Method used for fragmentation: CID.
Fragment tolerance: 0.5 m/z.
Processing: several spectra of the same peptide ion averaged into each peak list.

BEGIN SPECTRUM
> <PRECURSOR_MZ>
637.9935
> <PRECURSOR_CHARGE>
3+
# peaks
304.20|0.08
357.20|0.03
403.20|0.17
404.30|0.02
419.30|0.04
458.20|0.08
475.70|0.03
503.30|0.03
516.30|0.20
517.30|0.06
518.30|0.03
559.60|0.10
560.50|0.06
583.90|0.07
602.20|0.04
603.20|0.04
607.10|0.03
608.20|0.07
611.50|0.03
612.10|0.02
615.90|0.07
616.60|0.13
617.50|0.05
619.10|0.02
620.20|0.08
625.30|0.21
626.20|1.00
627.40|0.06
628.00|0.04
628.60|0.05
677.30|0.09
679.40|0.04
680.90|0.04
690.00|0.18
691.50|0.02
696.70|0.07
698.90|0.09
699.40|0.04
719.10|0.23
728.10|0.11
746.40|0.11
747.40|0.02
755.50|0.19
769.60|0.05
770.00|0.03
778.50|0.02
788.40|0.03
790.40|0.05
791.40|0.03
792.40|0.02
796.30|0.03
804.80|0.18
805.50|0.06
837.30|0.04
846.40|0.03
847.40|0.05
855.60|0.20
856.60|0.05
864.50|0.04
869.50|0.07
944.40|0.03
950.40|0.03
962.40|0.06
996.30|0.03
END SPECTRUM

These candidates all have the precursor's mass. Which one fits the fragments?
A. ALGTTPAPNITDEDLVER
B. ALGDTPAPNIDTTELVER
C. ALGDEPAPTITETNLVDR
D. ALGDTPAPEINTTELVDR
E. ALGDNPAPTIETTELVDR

B
A count of matched b and y ions gives 6 for A, 15 for B, 5 for C, 7 for D and 6 for E.

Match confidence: 99%
Marked peaks:
304.20  y2
403.20  y3
516.30  y4
746.40  y6
847.40  y7
962.40  y8
679.40  y12^2
728.10  y13^2
778.50  y14^2
864.50  y16^2
357.20  b4
458.20  b5
626.20  b7
837.30  b9
950.40  b10
475.70  b10^2
698.90  b14^2
755.50  b15^2
804.80  b16^2
719.10  y13-H2O^2
855.60  y16-H2O^2
625.30  b13-H2O^2
690.00  b14-H2O^2
404.30  y3 M+1
517.30  y4 M+1
747.40  y6 M+1